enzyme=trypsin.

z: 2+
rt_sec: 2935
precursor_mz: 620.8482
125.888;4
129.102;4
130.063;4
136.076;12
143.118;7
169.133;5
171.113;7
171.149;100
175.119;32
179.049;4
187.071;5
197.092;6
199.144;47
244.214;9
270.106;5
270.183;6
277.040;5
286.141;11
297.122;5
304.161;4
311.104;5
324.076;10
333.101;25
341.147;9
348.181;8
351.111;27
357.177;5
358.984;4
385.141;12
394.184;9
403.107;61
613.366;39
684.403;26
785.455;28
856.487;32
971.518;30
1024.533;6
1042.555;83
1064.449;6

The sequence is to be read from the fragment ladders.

The precursor ion (m/z 620.8482, charge 2+) has a neutral mass of 1239.682 Da.

With water plus a proton (19.018) as the starting point, the y ladder from the C-terminus reads:
y1 175.119: +156.101 = R
y2 304.161: +129.042 = E
y 613.366: +309.205 = a gap that this step does not resolve
y 684.403: +71.037 = A
y 785.455: +101.052 = T
y 856.487: +71.032 = A
y 971.518: +115.031 = D
y 1042.555: +71.037 = A
Remainder from the last y ion to MH+: 198.13 = possibly V + V

b series, reading in from the N-terminus, initial value a proton (1.007):
b2 199.144: +198.137 = possibly V + V
b3 270.183: +71.039 = A

These steps get as far as [gap 198.137]ADATA[gap 309.205]ER, leaving the gaps open.

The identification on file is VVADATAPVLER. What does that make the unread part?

198.137 Da is VV, whose residues add up to 198.137.
309.205 Da is PVL, whose residues add up to 309.205.
Whole peptide: calculated 1239.682 Da, measured 1239.682.

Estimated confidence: 0.99
Ion assignments: 175.119 is y1; 304.161 is y2; 613.366 is y5; 684.403 is y6; 785.455 is y7; 856.487 is y8; 971.518 is y9; 1042.555 is y10; 199.144 is b2; 270.183 is b3; 1024.533 is y10-H2O; 171.149 is a2; 143.118 is int. VA-CO; 171.113 is int. VA; 187.071 is int. AD; 286.141 is int. VAD; 357.177 is int. VADA